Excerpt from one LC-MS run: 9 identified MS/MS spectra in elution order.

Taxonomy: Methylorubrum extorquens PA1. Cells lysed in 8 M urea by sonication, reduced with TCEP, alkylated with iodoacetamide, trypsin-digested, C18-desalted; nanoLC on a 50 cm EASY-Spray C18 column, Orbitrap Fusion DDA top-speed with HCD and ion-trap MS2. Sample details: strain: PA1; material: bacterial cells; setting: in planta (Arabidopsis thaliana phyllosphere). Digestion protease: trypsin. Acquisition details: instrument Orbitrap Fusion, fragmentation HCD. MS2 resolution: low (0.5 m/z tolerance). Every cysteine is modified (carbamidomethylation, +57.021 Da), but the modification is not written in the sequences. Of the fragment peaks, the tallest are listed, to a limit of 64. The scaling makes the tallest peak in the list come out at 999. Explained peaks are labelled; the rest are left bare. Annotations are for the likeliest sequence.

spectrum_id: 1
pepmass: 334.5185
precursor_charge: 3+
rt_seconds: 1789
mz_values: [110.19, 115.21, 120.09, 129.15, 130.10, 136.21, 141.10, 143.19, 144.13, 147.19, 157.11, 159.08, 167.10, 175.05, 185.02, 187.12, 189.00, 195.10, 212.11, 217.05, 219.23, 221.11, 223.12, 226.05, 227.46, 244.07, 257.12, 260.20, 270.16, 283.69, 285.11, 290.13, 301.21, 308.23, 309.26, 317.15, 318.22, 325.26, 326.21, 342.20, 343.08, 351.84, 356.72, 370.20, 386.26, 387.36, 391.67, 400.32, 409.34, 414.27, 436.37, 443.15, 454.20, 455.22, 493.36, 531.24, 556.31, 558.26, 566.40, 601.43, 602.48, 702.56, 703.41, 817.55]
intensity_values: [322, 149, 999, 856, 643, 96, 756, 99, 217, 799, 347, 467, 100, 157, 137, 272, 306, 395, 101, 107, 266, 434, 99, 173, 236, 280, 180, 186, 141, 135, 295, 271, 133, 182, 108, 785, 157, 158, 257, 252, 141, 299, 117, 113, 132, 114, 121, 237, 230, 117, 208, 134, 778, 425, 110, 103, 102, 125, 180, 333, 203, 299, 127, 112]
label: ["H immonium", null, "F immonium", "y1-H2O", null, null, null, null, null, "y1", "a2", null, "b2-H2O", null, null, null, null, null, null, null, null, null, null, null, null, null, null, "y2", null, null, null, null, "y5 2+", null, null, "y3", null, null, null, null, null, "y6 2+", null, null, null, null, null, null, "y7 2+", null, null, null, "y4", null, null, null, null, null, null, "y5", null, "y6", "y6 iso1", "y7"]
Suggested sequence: IADTFHGLK
ID confidence: 0.99
Runners-up: nothing close

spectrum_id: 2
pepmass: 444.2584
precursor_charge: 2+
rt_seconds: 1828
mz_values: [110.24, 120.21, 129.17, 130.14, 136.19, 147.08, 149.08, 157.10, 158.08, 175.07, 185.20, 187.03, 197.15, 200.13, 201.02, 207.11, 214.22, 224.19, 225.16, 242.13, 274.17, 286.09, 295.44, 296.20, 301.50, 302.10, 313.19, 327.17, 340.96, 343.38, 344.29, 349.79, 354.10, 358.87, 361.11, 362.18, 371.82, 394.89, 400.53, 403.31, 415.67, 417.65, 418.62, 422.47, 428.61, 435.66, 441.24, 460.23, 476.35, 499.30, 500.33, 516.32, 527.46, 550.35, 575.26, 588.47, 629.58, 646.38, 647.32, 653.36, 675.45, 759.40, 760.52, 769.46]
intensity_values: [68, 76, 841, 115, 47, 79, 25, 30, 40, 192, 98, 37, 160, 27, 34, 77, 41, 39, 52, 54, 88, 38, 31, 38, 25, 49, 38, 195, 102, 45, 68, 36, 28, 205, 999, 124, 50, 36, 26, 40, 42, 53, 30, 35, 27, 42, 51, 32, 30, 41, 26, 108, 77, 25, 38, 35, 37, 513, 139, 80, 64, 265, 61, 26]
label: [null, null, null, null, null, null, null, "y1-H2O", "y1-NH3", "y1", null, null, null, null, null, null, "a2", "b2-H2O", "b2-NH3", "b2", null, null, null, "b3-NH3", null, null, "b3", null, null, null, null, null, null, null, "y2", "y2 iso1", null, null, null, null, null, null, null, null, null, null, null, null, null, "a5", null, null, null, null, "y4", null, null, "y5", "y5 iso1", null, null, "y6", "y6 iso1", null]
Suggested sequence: KIAVDWR
ID confidence: 0.99
Runners-up: nothing close

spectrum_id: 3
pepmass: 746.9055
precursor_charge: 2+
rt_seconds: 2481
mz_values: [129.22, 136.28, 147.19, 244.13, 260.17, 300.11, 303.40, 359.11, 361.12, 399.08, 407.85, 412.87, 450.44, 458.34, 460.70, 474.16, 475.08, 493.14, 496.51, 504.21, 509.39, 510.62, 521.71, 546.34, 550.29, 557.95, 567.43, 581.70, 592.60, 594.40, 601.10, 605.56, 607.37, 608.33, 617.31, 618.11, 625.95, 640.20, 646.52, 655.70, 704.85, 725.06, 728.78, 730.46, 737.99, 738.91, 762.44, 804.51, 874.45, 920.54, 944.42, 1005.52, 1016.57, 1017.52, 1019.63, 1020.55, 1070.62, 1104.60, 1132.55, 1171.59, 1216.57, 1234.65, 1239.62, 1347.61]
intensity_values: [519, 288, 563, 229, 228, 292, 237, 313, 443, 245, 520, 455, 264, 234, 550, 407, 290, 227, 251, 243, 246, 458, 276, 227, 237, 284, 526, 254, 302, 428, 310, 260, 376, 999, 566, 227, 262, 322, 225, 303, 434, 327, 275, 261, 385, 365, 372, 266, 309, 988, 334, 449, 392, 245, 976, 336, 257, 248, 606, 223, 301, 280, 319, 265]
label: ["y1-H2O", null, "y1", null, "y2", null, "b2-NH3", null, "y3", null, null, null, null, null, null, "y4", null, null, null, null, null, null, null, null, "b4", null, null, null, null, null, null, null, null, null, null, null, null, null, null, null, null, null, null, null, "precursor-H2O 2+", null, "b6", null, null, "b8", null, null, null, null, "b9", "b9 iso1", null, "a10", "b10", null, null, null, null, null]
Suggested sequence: YRETPDSAVITLK
ID confidence: 0.99
Runners-up: nothing close

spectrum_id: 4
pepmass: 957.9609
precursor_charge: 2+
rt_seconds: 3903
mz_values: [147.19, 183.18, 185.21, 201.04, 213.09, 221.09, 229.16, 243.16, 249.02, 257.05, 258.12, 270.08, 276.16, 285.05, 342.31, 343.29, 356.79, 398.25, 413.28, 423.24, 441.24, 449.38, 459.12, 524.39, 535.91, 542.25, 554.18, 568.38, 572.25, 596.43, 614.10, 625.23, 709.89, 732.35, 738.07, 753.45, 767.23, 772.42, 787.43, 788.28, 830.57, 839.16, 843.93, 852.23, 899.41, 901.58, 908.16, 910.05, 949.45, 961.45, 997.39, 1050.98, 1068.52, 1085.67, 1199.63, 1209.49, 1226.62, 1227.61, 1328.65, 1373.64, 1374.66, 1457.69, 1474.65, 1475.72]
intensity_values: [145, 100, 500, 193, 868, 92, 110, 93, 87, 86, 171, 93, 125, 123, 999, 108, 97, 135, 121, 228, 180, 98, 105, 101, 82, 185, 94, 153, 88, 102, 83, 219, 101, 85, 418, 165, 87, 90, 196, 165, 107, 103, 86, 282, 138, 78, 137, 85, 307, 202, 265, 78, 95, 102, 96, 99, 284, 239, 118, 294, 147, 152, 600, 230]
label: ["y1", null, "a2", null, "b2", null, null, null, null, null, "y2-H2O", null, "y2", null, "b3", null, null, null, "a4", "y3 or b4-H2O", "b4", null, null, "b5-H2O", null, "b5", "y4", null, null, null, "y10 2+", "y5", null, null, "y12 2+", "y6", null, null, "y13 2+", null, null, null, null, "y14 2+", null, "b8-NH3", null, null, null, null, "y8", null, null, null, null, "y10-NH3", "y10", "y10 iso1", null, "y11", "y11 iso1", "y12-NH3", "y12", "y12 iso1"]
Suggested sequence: VLEVTFNDDEKAMFEK
ID confidence: 0.99
Runners-up: nothing close

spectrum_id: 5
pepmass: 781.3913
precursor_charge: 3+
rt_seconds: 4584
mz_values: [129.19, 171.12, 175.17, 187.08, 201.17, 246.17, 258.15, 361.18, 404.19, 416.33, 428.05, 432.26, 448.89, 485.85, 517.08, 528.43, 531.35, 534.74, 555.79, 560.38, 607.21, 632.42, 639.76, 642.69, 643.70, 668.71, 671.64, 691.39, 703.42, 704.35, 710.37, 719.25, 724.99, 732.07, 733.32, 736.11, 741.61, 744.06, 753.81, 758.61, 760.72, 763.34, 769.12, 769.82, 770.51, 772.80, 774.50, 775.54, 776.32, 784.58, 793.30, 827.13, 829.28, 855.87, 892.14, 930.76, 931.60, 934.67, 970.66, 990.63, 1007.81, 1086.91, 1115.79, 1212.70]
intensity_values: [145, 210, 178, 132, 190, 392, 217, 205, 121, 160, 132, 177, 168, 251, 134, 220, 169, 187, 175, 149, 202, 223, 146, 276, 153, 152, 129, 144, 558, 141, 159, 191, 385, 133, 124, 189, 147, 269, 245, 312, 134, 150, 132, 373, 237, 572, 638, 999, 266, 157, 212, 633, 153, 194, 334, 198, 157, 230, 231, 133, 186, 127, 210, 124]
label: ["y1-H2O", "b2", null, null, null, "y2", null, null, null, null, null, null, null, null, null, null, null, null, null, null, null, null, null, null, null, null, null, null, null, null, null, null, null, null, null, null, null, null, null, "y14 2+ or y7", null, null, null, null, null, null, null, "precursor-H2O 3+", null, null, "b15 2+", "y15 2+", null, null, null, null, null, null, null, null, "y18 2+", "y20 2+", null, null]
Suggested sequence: LGTGFDVHAFTEGDHVWLGGVK
ID confidence: 0.85
Runners-up: nothing close

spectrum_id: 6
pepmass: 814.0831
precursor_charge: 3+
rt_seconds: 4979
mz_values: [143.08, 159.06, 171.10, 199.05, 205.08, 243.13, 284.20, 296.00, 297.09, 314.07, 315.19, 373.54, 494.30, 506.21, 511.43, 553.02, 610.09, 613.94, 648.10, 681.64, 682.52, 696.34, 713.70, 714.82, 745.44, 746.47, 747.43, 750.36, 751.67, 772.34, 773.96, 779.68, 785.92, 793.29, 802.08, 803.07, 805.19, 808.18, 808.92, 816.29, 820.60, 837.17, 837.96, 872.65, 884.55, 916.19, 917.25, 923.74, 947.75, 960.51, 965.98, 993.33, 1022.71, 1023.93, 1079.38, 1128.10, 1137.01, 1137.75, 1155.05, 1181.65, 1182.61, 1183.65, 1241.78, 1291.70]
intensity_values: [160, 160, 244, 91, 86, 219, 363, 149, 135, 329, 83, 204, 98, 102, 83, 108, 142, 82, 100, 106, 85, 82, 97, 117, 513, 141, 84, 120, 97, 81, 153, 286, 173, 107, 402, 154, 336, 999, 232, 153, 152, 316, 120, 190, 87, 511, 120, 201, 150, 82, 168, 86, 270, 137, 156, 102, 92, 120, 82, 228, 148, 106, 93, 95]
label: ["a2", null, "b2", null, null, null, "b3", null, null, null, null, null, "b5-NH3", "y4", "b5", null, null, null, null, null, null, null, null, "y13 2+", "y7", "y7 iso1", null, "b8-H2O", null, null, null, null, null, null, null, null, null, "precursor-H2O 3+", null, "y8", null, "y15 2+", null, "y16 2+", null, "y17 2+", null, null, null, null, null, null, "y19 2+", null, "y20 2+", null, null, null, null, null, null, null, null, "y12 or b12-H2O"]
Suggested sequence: AVLLNVSAPFHCALMAPAAEAMR
ID confidence: 0.99
Runners-up: nothing close

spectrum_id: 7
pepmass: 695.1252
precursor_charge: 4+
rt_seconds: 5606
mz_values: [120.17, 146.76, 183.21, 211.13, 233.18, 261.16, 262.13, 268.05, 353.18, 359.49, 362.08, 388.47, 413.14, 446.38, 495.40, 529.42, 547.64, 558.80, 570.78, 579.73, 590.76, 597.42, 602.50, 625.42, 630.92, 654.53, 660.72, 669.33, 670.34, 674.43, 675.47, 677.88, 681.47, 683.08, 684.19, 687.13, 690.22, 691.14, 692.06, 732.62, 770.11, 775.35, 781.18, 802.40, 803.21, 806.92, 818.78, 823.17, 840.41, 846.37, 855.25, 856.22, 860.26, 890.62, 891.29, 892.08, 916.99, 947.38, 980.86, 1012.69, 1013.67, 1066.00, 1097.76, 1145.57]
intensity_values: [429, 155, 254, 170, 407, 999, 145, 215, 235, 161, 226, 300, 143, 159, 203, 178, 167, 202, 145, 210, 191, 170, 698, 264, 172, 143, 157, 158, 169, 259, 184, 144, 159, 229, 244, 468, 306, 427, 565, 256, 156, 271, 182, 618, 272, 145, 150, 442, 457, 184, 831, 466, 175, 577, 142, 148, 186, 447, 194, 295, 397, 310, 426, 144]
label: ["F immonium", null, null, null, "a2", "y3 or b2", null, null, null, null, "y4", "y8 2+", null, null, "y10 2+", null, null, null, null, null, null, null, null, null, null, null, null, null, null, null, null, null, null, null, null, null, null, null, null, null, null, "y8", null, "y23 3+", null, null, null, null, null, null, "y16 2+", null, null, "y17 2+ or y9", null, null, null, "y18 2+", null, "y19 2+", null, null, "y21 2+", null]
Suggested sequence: FLLPLGLMLAPGM(ox)RFDVDGKEVTGGK
ID confidence: 0.90
Runners-up: FLLPLGLM(ox)LAPGMRFDVDGKEVTGGK [0.05]
Localization is not certain.

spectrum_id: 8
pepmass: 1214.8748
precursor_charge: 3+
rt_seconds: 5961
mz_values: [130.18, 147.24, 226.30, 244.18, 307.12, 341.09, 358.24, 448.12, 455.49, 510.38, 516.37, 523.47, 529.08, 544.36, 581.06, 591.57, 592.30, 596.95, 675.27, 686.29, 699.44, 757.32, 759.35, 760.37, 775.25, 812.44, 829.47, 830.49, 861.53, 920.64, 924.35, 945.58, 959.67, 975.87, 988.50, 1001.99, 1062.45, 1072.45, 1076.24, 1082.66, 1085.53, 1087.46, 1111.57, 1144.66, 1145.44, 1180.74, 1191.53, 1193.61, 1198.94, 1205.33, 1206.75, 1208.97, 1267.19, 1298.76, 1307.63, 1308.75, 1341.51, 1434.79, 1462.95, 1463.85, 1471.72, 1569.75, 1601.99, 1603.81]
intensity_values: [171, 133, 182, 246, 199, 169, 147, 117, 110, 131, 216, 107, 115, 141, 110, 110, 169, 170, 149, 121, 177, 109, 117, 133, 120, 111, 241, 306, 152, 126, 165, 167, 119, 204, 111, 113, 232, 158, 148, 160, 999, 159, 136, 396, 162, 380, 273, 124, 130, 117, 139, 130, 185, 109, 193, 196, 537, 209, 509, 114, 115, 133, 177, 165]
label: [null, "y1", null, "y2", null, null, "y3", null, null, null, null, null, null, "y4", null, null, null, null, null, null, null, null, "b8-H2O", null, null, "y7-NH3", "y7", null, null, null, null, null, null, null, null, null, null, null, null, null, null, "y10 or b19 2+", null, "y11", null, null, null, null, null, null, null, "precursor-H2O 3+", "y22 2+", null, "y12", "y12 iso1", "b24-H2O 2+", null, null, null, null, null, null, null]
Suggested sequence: TGGGCTWGWFSYDPKLDLMYYGSGNPSTWNPK
ID confidence: 0.90
Runners-up: nothing close

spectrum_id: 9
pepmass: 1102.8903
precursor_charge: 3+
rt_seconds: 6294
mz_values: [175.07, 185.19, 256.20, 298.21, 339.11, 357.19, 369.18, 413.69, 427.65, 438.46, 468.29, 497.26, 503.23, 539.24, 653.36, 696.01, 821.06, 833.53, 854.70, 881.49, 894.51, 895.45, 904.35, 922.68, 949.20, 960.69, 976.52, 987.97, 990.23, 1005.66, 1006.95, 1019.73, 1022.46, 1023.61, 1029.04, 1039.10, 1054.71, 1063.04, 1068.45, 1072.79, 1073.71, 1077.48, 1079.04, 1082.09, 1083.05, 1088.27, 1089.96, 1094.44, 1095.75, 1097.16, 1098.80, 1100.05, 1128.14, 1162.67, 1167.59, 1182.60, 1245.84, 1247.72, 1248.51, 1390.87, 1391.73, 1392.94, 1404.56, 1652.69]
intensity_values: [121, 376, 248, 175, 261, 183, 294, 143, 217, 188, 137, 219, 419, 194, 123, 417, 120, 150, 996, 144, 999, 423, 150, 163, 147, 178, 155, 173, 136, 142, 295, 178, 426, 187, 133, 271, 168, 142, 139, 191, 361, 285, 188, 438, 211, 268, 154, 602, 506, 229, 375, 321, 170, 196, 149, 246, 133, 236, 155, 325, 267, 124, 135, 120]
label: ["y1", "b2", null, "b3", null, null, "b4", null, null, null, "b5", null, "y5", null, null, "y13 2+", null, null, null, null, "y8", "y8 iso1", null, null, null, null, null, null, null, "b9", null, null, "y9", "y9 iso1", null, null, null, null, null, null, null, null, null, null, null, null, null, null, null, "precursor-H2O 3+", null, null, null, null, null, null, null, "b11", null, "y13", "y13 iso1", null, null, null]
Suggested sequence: ALIAVMENYQNPDGSVTIPSALQPYMGGLTR
ID confidence: 0.90
Runners-up: nothing close